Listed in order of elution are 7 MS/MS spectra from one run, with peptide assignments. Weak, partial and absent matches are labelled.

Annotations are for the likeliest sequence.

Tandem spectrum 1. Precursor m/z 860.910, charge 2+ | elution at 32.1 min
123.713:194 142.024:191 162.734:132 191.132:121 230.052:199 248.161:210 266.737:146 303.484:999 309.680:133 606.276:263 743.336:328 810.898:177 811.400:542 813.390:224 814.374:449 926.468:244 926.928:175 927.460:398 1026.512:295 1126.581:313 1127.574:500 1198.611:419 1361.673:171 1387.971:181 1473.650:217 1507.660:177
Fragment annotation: {"y2 +TK": 248.161, "y5 +NQ[+0.9840]D": 606.276, "y6 +H": 743.336, "y7 +A": 814.374, "y8 +I": 927.460, "y10 +TV": 1127.574, "y11 +A": 1198.611, "y12 +Y": 1361.673}
Potential peptides:
1) TSGNYATVIAHNQ[+0.9840]DTK (55%)
2) TSGNYATVIAHN[+0.9840]QDTK (45%)
Positional isomers that this scan does not fully resolve.

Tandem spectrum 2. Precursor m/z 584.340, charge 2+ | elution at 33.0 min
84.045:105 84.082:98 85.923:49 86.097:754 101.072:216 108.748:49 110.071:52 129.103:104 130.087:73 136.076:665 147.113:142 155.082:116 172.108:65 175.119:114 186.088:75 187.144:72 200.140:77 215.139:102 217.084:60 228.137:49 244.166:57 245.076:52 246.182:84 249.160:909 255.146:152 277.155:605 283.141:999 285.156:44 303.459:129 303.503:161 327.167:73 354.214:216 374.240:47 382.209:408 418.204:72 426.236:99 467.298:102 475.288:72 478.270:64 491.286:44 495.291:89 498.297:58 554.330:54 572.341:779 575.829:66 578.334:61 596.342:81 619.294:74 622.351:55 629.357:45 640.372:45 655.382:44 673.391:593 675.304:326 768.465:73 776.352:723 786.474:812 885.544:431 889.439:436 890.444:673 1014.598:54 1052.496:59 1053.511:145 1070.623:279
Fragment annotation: {"y1 +K": 147.113, "y2 +V": 246.182, "y3 +Q": 374.240, "y4 +T": 475.288, "y5 +P": 572.341, "y6 +T": 673.391, "y7 +L": 786.474, "y8 +V": 885.544, "y10 +GQ": 1070.623, "b2 +PG": 155.082, "b3 +Q": 283.141, "b4 +V": 382.209, "b5 +L": 495.291, "b6 +T": 596.342, "y1-H2O": 129.103, "y1-NH3": 130.087, "y5-H2O": 554.330, "y6-H2O": 655.382, "y7-H2O": 768.465, "y9-H2O++": 498.297, "b5-NH3": 478.270, "b6-H2O": 578.334, "a3": 255.146, "a4": 354.214, "a5": 467.298, "precursor-NH3++": 575.829, "internal GQ": 186.088, "internal LT-CO": 187.144, "internal QV-CO": 200.140, "internal LT": 215.139, "internal QV": 228.137, "internal GQV": 285.156, "internal PTQ": 327.167, "internal PTQV": 426.236, "imm. Q-NH3": 84.045, "imm. K-NH3": 84.082, "imm. L/I": 86.097, "imm. Q": 101.072}
Potential peptides:
1) PGQVLTPTQVK (99%)
Intensity explained: 58%
Backbone bonds with an ion: 10 of 10

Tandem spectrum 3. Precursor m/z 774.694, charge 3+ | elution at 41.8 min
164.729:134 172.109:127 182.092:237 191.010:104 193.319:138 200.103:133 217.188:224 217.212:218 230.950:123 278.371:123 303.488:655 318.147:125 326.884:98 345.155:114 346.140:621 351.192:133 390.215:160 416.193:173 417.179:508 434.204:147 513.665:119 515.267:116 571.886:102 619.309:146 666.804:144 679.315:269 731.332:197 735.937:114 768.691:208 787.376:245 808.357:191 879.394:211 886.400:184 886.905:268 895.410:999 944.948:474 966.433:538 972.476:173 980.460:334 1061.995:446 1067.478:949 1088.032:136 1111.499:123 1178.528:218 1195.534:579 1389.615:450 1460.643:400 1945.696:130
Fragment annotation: {"y4": 390.215, "y6 +SW[+15.9949]": 679.315, "y7 +E": 808.357, "y8 +A": 879.394, "y9 +S": 966.433, "y10 +T": 1067.478, "y11 +Q": 1195.534, "y12++ +H": 666.804, "y13 +G": 1389.615, "y14 +A": 1460.643, "y15++ +L": 787.376, "y17++ +SE": 895.410, "y18++ +V": 944.948, "y19++ +A": 980.460, "y20++ +Y": 1061.995, "b2 +QA": 200.103, "b4 +YA": 434.204, "y11-NH3": 1178.528, "y17-H2O++": 886.400, "y17-NH3++": 886.905, "b2-H2O": 182.092, "b3-H2O": 345.155, "b3-NH3": 346.140, "b4-H2O": 416.193, "b4-NH3": 417.179, "b5-H2O": 515.267, "b7-H2O": 731.332, "b10-H2O": 972.476, "b12-H2O++": 619.309, "a2": 172.109, "precursor-H2O+++": 768.691}
Potential peptides:
1) QAYAVSELAGHQTSAESW[+15.9949]GTGR (75%)
2) other (25%)

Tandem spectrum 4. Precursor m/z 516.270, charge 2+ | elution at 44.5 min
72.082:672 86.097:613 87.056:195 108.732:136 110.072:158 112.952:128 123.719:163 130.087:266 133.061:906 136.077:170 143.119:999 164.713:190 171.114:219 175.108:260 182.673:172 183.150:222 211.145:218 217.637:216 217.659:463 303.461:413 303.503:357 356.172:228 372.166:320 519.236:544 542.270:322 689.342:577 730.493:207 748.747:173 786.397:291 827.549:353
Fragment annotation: {"y1 +N": 133.061, "b2 +AV": 171.114, "b5 +YAH": 542.270, "b6 +F": 689.342, "b7 +P": 786.397, "a2": 143.119, "internal PI-CO": 183.150, "internal PI": 211.145, "internal AHF": 356.172, "internal YAH": 372.166, "internal YAHF": 519.236, "imm. V": 72.082, "imm. L/I": 86.097, "imm. N": 87.056, "imm. H": 110.072, "imm. Y": 136.077}
Potential peptides:
1) AVYAHFPIN (98%)
Intensity explained: 66%
Backbone bonds with an ion: 5 of 8

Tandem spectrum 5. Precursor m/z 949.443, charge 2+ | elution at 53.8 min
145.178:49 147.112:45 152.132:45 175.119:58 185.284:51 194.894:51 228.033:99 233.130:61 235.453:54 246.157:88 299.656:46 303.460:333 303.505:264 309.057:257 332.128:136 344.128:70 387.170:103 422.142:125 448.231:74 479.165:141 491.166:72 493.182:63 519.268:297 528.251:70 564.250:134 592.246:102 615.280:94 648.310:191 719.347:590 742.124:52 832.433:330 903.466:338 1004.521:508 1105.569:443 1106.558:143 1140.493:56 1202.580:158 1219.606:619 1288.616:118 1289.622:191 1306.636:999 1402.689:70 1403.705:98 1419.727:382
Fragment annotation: {"y1 +R": 175.119, "y2 +A": 246.157, "y3 +W[+15.9949]": 448.231, "y4 +A": 519.268, "y5 +E": 648.310, "y6 +A": 719.347, "y7 +I": 832.433, "y8 +A": 903.466, "y9 +T": 1004.521, "y10 +T": 1105.569, "y11 +N": 1219.606, "y12 +S": 1306.636, "y13 +L": 1419.727, "b3 +AVC[+58.0055]": 332.128, "b4 +M[+15.9949]": 479.165, "b5 +L": 592.246, "y11-NH3": 1202.580, "y12-H2O": 1288.616, "y12-NH3": 1289.622, "y13-NH3": 1402.689, "b5-CH4SO": 528.251, "b6-CH4SO": 615.280, "a5": 564.250, "internal C[+58.0055]M[+15.9949]": 309.057, "internal C[+58.0055]M[+15.9949]L": 422.142, "y13-NH3 M+1": 1403.705}
Potential peptides:
1) AVC[+58.0055]M[+15.9949]LSNTTAIAEAW[+15.9949]AR (40%)
2) other (60%)

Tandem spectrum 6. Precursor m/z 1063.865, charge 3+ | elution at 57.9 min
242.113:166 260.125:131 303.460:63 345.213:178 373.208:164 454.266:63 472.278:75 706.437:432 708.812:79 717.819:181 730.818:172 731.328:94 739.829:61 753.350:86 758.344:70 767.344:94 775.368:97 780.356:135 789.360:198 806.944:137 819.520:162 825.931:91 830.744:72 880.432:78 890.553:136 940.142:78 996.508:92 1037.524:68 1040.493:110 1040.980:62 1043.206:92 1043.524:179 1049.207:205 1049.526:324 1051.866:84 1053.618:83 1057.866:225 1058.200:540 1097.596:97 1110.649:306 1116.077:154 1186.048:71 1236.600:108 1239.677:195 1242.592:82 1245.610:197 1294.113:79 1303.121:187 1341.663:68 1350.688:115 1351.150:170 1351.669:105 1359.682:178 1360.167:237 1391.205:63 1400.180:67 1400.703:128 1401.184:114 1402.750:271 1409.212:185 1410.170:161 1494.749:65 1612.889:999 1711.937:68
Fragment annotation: {"y6": 706.437, "y7 +L": 819.520, "y8 +A": 890.553, "y9 +Y": 1053.618, "y10 +G": 1110.649, "y11 +E": 1239.677, "y12 +Y": 1402.750, "y14 +PI": 1612.889, "y14++": 806.944, "y15 +V": 1711.937, "y23++": 1245.610, "y24++ +D": 1303.121, "y25++ +L": 1359.682, "y26++ +V": 1409.212, "y28+++ +GI": 996.508, "b3 +TTG": 260.125, "b4 +I": 373.208, "b5 +V": 472.278, "b15++": 739.829, "b16++ +V": 789.360, "b20++": 1040.493, "b23++ +GYA": 1186.048, "b24++ +L": 1242.592, "y6-NH3++": 345.213, "y23-H2O++": 1236.600, "y24-H2O++": 1294.113, "y25-NH3++": 1351.150, "y26-H2O++": 1400.180, "y26-NH3++": 1400.703, "b3-H2O": 242.113, "b5-H2O": 454.266, "b15-H2O++": 730.818, "b16-H2O++": 780.356, "precursor-H2O+++": 1057.866, "precursor-NH3+++": 1058.200}
Potential peptides:
1) TTGIVLDSGDGVSHTVPIYEGYALPHAILR with a calcium ion in place of two protons (+37.947 Da) (unlocalised) (40%)
2) other (60%)

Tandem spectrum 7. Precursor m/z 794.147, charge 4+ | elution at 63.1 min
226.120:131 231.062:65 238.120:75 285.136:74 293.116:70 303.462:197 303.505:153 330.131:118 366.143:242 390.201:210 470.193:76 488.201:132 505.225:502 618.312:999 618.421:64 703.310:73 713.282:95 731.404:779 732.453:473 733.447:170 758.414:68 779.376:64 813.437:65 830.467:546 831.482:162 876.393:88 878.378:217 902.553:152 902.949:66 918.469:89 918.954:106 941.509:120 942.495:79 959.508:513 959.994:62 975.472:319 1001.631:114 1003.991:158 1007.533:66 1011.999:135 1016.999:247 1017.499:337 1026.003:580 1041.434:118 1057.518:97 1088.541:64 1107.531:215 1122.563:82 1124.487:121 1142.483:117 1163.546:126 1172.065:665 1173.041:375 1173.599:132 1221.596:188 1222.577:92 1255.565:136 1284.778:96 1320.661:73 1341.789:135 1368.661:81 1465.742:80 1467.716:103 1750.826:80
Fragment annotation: {"y3 +NEK": 390.201, "y4 +D": 505.225, "y5 +I": 618.312, "y6 +L": 731.404, "y7 +V": 830.467, "y8 +E": 959.508, "y9 +Y": 1122.563, "y15++": 902.949, "b2 +DD": 231.062, "b3 +V": 330.131, "b7": 878.378, "b8 +Y": 1041.434, "b9 +T": 1142.483, "b10 +L": 1255.565, "b11 +I": 1368.661, "b12 +V": 1467.716, "b15++ +RPD": 918.469, "b16++ +N": 975.472, "b17++ +T": 1026.003, "b18++ +Y": 1107.531, "b19++ +E": 1172.065, "b20++ +V": 1221.596, "y4-NH3": 488.201, "y7-NH3": 813.437, "y8-H2O": 941.509, "y8-NH3": 942.495, "y17-NH3++": 1007.533, "b6-H2O": 713.282, "b9-H2O": 1124.487, "b17-H2O++": 1016.999, "b17-NH3++": 1017.499, "b19-NH3++": 1163.546, "internal HF": 285.136, "internal YE": 293.116}
Potential peptides:
1) DDVYTHFYTLIVRPDNTYEVLIDNEK picked at isotope +1 (99%)
Intensity explained: 67%
Backbone bonds with an ion: 17 of 25

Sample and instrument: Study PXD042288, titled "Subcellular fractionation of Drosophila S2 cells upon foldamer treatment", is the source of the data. Biological source: Drosophila melanogaster. Conditions of this sample: material: cultured cells; medium: Schneider's Drosophila medium; time: 48 h. Digestion protease: trypsin. Measured on Q Exactive HF (HCD).